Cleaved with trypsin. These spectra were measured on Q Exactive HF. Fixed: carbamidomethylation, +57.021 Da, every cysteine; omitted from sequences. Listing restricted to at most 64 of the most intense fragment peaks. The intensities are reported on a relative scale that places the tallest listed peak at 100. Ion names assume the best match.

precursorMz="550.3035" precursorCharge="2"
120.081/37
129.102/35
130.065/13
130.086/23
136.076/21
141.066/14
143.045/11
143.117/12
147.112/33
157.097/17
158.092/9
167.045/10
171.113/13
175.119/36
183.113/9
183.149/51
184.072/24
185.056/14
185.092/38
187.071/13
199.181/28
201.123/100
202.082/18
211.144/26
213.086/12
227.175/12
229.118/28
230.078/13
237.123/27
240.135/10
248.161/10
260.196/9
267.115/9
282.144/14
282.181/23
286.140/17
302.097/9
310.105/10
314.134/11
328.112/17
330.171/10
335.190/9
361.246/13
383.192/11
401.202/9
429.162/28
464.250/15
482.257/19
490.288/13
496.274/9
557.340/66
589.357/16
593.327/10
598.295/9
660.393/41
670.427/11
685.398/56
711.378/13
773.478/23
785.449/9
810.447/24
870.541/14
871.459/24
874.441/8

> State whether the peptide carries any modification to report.
Modifications to report: none.

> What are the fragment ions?
147.11 [y1 +K], 260.20 [y2 +I], 361.25 [y3 +T], 490.29 [y4 +E], 589.36 [y5 +V], 660.39 [y6 +A], 773.48 [y7 +L], 230.08 [b2 +ND], 129.10 [y1-H2O], 130.09 [y1-NH3], 310.11 [b3-NH3], 202.08 [a2]

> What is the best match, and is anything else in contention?
NDPLAVETIK
Estimated confidence: very high
Alternatives: none

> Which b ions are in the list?
b2.

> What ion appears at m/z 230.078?
It is b2 at m/z 230.078: the first 2 residues (ND), charge 1+.

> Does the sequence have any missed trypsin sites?
No, none.